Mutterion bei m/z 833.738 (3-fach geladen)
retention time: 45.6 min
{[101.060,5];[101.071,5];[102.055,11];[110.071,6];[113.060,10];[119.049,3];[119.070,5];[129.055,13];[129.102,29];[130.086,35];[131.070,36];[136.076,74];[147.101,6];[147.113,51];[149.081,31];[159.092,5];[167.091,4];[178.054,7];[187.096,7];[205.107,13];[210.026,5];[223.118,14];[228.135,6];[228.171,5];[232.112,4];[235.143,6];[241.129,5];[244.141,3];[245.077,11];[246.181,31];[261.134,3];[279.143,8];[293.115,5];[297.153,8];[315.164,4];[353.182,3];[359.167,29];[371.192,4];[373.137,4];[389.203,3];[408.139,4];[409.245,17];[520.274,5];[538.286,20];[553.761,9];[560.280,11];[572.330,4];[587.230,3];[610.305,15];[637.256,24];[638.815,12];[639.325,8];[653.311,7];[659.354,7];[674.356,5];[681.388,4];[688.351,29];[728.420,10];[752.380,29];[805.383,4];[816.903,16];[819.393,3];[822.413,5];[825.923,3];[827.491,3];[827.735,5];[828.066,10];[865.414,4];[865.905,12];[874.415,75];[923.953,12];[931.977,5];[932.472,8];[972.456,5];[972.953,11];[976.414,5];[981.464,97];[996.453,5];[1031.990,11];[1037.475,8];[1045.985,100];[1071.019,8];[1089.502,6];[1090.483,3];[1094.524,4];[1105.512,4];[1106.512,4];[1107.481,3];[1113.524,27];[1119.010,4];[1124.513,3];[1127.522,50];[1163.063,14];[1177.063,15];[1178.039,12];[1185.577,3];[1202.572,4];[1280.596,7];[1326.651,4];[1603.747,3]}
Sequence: RSDYDREALLGVQEDVDEYVK
How sure: near certain
Modifications: none
Chemical formula: C107H167N29O40
Calculated monoisotopic mass: 2498.1925 Da
Cleavages seen: 15 of 20
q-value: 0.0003
Protein's organism: Homo sapiens
Peaks accounted for:
147.113 → y1
246.181 → y2
409.245 → y3
538.286 → y4
653.311 → y5
752.380 → y6
996.453 → y8
1124.513 → y9
1280.596 → y11
931.977 → y16^2
1071.019 → y18^2
244.141 → b2
359.167 → b3
637.256 → b5
1106.512 → b9
553.761 → b9^2
610.305 → b10^2
638.815 → b11^2
688.351 → b12^2
816.903 → b14^2
874.415 → b15^2
923.953 → b16^2
981.464 → b17^2
1045.985 → b18^2
1127.522 → b19^2
1177.063 → b20^2
129.102 → y1-18
130.086 → y1-17
228.171 → y2-18
520.274 → y4-18
261.134 → y4-17^2
1107.481 → y9-17
976.414 → b8-17
1089.502 → b9-17
1202.572 → b10-17
865.414 → b15-18^2
865.905 → b15-17^2
972.456 → b17-18^2
972.953 → b17-17^2
1037.475 → b18-17^2
1119.010 → b19-17^2
827.735 → p-18^3
828.066 → p-17^3
228.135 → int VQ
245.077 → int ED
293.115 → int EY
373.137 → int QED
408.139 → int DEY
101.071 → imm(Q)
102.055 → imm(E)
136.076 → imm(Y)
932.472 → y16^2+i

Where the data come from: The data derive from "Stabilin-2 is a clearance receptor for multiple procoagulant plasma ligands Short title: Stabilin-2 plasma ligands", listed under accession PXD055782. Source organism: Homo sapiens. Sample conditions: material: cultured cells incubated with human plasma; treatment: human plasma and biotin (TurboID proximity labeling); extract: streptavidin pull-down of biotinylated proteins. Digest: trypsin. Fragmentation was carried out by HCD, with Q Exactive as the instrument.